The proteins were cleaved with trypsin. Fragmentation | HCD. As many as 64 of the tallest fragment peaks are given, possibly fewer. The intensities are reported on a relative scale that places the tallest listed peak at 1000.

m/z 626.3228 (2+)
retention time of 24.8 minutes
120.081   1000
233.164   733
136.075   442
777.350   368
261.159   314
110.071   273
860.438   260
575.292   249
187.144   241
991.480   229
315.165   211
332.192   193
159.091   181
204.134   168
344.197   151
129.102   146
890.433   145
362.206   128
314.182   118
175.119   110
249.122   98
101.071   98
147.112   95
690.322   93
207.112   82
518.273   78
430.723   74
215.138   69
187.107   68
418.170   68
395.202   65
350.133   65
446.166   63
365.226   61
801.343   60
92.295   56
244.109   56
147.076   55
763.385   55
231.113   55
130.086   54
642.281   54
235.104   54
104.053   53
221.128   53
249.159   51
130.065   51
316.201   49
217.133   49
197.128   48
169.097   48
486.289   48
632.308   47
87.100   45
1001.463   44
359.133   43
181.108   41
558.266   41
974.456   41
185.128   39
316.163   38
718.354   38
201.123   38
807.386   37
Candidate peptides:
  IFTLSDGWQGK | secure
Molecular formula: C58H86N14O17 | Precursor neutral mass: 1250.631 Da
Ion assignments:
- 120.081: imm F
- 233.164: a2
- 777.350: y7
- 261.159: b2
- 575.292: y5
- 187.144: TL-CO internal
- 991.480: y9
- 315.165: y3-NH3
- 332.192: y3
- 159.091: imm W
- 204.134: y2
- 344.197: b3-H2O
- 129.102: y1-H2O
- 890.433: y8
- 362.206: b3
- 314.182: y3-H2O
- 249.122: FT internal
- 101.071: imm Q
- 147.112: y1
- 690.322: y6
- 518.273: y4
- 215.138: TL internal
- 187.107: y2-NH3
- 446.166: SDGW internal
- 244.109: GW internal
- 231.113: FT-H2O internal
- 130.086: y1-NH3
- 221.128: FT-CO internal
- 197.128: TL-H2O internal
- 359.133: DGW internal
- 558.266: y5-NH3
- 974.456: y9-NH3
- 201.123: LS internal